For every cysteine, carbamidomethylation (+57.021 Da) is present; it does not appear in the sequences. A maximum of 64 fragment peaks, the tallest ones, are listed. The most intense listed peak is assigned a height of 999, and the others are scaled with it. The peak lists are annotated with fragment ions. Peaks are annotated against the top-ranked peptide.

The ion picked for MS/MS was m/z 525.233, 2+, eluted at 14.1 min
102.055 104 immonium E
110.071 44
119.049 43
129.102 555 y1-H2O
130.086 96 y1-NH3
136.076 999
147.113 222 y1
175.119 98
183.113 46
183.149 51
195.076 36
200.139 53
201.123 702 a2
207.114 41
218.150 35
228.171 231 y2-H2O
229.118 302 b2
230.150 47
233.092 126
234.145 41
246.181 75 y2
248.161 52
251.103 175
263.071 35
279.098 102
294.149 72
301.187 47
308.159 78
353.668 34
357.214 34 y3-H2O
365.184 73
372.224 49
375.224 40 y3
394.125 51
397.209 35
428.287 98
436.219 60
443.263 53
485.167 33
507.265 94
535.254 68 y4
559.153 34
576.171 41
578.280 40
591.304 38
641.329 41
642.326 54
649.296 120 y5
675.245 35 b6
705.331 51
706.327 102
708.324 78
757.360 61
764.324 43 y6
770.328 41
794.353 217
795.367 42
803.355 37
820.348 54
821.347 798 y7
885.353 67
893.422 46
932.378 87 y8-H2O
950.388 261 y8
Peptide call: VEGDNCEVK - 0.99
Modified residues: only the fixed ones
Molecular formula: C41H68N12O18S
Calculated monoisotopic mass: 1048.4495 Da
Matched intensity: 50%
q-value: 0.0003
Observed mass: 1048.451 Da

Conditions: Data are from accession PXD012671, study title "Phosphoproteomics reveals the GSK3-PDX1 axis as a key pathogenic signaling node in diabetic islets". The study's record names Homo sapiens and Mus musculus. The sample: material: pancreatic islets. Protease used: trypsin. The spectra come from Q Exactive, and fragmentation was by HCD.